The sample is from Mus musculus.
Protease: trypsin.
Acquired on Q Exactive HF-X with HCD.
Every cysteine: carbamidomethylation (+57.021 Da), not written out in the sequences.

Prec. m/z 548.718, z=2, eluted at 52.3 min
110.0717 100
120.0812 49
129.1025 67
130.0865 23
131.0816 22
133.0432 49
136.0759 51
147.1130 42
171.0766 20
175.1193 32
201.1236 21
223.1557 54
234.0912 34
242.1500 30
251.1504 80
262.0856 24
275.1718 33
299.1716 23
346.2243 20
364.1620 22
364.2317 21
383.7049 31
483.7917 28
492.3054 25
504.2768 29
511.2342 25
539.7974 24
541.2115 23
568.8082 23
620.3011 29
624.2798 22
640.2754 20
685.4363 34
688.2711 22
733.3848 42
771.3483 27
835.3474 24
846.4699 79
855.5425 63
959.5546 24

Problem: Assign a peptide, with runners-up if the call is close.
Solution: {"CTFFSCM(ox)K": 0.99}

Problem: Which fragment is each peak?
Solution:
m/z 147.1130: y_1
m/z 541.2115: y_4
m/z 835.3474: y_6
m/z 262.0856: b_2
m/z 129.1025: y_1-H2O
m/z 130.0865: y_1-NH3
m/z 624.2798: y_5-CH4SO
m/z 771.3483: y_6-CH4SO
m/z 133.0432: a_1
m/z 234.0912: a_2
m/z 120.0812: imm F
Further peaks fit a co-eluting peptide: HLIIGVSSDR, charge 2, m/z 548.81; its peaks: y_1 175.1193, b_2 251.1504, b_3 364.2317, y_6 620.3011, y_7 733.3848, y_8 846.4699, y_9 959.5546